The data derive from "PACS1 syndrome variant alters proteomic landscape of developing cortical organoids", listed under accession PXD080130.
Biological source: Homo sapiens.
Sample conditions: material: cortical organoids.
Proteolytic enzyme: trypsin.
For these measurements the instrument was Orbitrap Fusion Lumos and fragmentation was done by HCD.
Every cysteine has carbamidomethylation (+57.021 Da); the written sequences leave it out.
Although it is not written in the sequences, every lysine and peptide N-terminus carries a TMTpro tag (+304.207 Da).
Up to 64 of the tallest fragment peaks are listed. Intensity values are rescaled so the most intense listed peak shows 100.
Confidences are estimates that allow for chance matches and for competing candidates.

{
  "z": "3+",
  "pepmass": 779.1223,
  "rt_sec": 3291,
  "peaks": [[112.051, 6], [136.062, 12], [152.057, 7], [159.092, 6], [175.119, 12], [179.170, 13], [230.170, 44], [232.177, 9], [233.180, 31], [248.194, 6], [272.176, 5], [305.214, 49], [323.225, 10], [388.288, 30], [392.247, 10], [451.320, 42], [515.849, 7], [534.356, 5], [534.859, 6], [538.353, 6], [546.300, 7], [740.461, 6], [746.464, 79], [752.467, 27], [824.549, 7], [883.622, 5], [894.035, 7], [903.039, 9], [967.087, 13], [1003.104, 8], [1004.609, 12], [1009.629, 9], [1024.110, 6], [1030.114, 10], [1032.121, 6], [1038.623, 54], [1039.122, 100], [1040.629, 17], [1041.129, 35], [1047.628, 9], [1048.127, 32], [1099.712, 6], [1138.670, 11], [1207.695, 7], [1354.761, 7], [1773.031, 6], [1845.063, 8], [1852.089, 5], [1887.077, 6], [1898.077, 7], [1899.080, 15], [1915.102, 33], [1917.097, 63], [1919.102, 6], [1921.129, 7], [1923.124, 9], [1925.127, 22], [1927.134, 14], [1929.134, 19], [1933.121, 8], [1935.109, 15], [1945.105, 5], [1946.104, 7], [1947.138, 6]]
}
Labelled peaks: 451.320 is y1 +K, 883.622 is y2 +K, 515.849 is y3(2+) +F, 392.247 is b1 +S, 824.549 is b2 +K, 1009.629 is b4 +GQ, 1138.670 is b5 +E, 1099.712 is y4-98, 1207.695 is b6-98, 1354.761 is b7-98, 894.035 is b8-98(2+), 746.464 is parent-98(3+), 305.214 is intact tag
Putative peptide: SKGQES[Phospho]FKK (prob. 99%)
Calculated mass: 2334.3455 Da
Precursor error: -0.2 ppm
Intensity explained: 23%
Bond coverage: 7 of 8
Protein match: Nucleophosmin (NPM1, P06748)
Protein's organism: Homo sapiens
Neutral mass: 2334.345 Da
Order not shown by the fragments: G3-Q4